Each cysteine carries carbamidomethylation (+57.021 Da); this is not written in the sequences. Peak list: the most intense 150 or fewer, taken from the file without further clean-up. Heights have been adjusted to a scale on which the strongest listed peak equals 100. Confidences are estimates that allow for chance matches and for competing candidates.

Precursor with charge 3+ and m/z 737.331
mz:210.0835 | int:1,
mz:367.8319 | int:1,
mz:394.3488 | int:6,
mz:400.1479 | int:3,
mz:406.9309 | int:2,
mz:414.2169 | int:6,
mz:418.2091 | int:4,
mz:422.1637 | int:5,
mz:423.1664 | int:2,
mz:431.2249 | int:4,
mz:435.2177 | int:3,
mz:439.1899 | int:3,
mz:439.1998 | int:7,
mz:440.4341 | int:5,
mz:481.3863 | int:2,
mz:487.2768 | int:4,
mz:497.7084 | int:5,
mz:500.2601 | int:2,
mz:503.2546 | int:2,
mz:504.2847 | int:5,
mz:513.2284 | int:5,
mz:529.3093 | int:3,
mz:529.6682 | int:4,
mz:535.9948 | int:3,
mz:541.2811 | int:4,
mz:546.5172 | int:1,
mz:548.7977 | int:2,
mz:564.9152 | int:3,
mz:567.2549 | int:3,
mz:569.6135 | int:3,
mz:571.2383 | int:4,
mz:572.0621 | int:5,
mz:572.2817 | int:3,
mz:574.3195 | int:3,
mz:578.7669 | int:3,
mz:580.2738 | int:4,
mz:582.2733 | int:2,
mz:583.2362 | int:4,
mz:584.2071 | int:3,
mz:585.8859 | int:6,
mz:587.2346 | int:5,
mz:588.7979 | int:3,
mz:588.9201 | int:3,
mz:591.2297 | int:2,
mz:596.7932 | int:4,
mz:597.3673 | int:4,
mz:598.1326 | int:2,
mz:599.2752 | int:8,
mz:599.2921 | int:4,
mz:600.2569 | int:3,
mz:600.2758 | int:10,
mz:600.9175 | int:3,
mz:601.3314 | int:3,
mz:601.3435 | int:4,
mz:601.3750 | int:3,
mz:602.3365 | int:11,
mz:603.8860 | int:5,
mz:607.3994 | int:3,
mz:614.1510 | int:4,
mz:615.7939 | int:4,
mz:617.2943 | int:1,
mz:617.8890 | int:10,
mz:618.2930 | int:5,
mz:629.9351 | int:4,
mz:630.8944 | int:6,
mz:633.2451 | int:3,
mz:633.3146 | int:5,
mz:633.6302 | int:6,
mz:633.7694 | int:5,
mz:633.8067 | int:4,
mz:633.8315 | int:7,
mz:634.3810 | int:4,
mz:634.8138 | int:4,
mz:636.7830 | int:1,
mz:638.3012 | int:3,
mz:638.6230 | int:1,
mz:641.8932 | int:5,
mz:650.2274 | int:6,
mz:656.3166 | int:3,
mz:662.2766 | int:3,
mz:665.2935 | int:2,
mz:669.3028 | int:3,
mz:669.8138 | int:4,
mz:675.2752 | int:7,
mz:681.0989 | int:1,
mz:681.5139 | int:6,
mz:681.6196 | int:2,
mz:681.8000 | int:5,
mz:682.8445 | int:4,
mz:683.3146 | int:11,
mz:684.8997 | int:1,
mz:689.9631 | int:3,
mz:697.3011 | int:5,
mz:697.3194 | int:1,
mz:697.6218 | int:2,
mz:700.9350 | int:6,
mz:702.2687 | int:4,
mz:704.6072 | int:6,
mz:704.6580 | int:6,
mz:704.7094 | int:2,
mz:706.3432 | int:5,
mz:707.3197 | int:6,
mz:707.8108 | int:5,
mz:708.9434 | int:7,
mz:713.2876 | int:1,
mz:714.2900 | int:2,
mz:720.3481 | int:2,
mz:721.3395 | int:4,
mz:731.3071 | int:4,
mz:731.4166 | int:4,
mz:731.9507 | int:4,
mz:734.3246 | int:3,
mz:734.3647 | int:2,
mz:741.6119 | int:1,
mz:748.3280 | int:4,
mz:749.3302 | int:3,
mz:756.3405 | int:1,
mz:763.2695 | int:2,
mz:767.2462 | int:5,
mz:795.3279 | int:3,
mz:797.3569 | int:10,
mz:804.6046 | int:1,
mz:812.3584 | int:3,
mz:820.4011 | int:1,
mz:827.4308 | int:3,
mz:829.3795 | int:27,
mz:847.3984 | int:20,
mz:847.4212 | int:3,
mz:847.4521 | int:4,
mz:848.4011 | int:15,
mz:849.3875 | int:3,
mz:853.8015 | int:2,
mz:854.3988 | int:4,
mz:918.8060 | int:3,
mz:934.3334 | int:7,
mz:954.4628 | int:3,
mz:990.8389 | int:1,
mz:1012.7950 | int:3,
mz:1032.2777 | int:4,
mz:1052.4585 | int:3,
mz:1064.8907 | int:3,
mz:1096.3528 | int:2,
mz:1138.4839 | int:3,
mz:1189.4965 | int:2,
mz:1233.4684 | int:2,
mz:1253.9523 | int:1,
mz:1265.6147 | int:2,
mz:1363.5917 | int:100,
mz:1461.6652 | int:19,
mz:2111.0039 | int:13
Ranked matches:
#1 NSSQSLMVPQSGS[+79.9663]PEPESIR | 85%
Cleavages seen: 9 of 19
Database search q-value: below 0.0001
Source protein: Multiple PDZ domain protein (MPDZ, O75970)
Taxon: Homo sapiens
Neutral mass: 2208.971 Da
Order not fixed by the main ion series: N1-L6, S11-G12, P14-E15, E17-R20
Annotation:
y12 1363.5917
b8-H2O 829.3795
b8 847.3984
b8 M+1 848.4011
y14^2 797.3569
b6-H2O 599.2752
y7^2 414.2169
y12-H3PO4^2 633.3146
y4 504.2847
y11^2 633.7694
y8^2 497.7084
y13-H3PO4^2 682.8445
b7 748.3280
b7-NH3 731.3071
y5 601.3314
y10 1138.4839
y7 827.4308
b4-NH3 400.1479
b7 M+1 749.3302
b6-NH3 600.2569
y12-H3PO4 1265.6147
b6 617.2943

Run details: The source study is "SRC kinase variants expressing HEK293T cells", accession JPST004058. The sample was obtained from Homo sapiens. Recorded for this sample: strain: HEK293T; material: cell lysate; extract: TiO2 phosphopeptide enrichment. Digestion of the proteins employed trypsin.